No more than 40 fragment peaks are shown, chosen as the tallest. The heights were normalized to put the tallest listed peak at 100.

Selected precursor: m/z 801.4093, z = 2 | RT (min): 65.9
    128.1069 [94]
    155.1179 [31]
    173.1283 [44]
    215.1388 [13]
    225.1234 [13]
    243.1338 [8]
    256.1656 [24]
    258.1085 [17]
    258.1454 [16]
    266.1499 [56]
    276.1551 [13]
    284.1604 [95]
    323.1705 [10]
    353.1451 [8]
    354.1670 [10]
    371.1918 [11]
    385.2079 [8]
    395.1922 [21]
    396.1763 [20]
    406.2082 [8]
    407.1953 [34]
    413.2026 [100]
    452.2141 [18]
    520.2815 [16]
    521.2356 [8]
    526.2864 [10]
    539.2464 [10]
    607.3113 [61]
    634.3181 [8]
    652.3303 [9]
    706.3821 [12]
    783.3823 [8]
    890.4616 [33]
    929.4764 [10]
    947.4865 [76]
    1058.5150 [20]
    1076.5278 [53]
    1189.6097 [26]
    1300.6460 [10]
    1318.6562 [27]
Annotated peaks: y2 at 276.16, y3 at 407.20, y4 at 520.28, y5 at 607.31, y6 at 706.38, y8 at 890.46, y9 at 947.49, y10 at 1076.53, y11 at 1189.61, y12 at 1318.66, b2 at 284.16, b3 at 413.20, b4 at 526.29, y2-H2O at 258.15, y9-H2O at 929.48, y10-H2O at 1058.52, y12-H2O at 1300.65, b2-H2O at 266.15, b3-H2O at 395.19, b3-NH3 at 396.18, a1 at 128.11, a2 at 256.17, a3 at 385.21, internal EI-CO at 215.14, internal EI-H2O at 225.12, internal EI at 243.13, internal QE at 258.11, internal QEI at 371.19
Best candidate: [Acetyl]-LQEIEGPSVSIMEK [0.99]
Modifications: acetylation on the N-terminus
Elemental formula: C69H116N16O25S
Precursor error: +1.4 ppm
Matched intensity: 84%
Cleavages seen: 10 of 13
Protein: Collagen alpha-1(XIV) chain (COL14A1, Q05707)
Precursor neutral mass: 1600.804 Da

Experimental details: Source species: Homo sapiens. Conditions of this sample: clinical group: histologically normal; time: adult; material: testis; extract: SDS-PAGE gel protein fractionation; method: gel fractionation, LTQ Orbitrap Elite; fraction: 05. The enzyme used for digestion was trypsin. Fragmentation was done with HCD.